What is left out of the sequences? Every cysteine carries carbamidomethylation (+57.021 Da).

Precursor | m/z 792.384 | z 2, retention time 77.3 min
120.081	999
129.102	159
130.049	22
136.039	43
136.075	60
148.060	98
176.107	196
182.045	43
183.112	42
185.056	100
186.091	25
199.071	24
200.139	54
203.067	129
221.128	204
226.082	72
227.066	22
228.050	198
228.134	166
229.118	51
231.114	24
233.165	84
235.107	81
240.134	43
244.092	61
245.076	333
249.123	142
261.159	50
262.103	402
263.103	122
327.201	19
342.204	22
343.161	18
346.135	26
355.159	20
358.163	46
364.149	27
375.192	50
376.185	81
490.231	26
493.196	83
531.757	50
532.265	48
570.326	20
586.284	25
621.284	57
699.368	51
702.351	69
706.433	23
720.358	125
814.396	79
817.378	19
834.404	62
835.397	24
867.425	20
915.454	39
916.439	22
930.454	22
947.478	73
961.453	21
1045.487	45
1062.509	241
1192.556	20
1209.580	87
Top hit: FTDEKVNLDFLNE
Chance of being right: 99%
PTMs: none
Explained intensity: 73%
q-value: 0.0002
Taxon: Dreissena polymorpha
Order not fixed by the main ion series: F1-T2
Labelled peaks: 148.060 = y1, 262.103 = y2, 375.192 = y3, 249.123 = b2, 364.149 = b3, 493.196 = b4, 621.284 = b5, 720.358 = b6, 834.404 = b7, 947.478 = b8, 1062.509 = b9, 531.757 = b9^2+, 1209.580 = b10, 130.049 = y1-H2O, 244.092 = y2-H2O, 245.076 = y2-NH3, 358.163 = y3-NH3, 231.114 = b2-H2O, 346.135 = b3-H2O, 702.351 = b6-H2O, 817.378 = b7-NH3, 930.454 = b8-NH3, 1045.487 = b9-NH3, 1192.556 = b10-NH3, 221.128 = a2, 200.139 = int NL-CO, 228.134 = int NL, 229.118 = int LD, 233.165 = int FL-CO, 235.107 = int DF-CO, 261.159 = int FL, 263.103 = int DF, 327.201 = int VNL, 343.161 = int NLD, 376.185 = int LDF, 490.231 = int NLDF, 120.081 = immonium F

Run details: Species of origin: Dreissena polymorpha. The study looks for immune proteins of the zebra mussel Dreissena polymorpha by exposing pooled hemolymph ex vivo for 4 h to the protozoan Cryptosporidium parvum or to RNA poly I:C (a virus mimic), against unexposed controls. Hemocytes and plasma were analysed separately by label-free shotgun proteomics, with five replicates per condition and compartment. Proteins were cut into peptides with trypsin. Acquired on Q Exactive HF.